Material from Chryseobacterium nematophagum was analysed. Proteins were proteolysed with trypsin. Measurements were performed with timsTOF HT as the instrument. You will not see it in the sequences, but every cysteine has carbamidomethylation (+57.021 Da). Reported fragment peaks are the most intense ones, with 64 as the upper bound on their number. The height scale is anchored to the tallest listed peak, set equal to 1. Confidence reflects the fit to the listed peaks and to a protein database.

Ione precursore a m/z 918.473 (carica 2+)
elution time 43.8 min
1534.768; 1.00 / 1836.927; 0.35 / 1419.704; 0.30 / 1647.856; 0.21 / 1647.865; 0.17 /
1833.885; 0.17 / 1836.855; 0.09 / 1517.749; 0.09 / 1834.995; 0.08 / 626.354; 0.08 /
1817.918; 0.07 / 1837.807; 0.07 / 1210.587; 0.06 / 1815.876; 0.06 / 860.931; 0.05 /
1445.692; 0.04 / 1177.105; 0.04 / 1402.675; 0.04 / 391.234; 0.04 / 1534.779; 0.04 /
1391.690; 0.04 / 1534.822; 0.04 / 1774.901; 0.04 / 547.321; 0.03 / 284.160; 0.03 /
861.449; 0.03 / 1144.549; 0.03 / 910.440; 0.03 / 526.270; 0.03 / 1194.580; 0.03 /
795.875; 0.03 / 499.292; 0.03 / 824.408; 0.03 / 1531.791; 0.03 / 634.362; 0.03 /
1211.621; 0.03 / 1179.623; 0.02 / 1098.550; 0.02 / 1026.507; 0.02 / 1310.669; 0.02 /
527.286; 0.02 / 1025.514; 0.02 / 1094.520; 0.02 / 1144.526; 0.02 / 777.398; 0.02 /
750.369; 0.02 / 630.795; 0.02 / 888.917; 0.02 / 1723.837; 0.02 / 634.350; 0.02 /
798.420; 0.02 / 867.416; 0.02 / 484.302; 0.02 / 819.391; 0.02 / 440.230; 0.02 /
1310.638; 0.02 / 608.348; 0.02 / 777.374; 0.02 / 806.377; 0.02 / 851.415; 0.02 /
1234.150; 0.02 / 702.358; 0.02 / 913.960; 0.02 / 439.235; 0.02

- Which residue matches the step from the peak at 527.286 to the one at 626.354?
  That is a gap of 99.068, so it matches valine (V) (residue mass 99.068).

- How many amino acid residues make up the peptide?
  It contains 17 residues.

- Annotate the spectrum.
  - 1534.768: y14
- 1419.704: y13-H2O
- 1647.856: y15
- 1517.749: y14-NH3
- 626.354: b6
- 1210.587: y11
- 860.931: b16^2
- 1445.692: b14
- 391.234: y3
- 547.321: y5
- 284.160: b3-H2O
- 499.292: a5
- 527.286: b5
- 1025.514: y9
- 634.350: y6
- 608.348: b6-H2O

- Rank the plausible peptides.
  STLPQVNANNYSGVKFP (99%)

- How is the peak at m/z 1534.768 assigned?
  Ion y14 is the peak at m/z 1534.768: the last 14 residues (PQVNANNYSGVKFP), charge 1+.

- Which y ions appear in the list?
  y3, y5, y6, y9, y11, y14 and y15.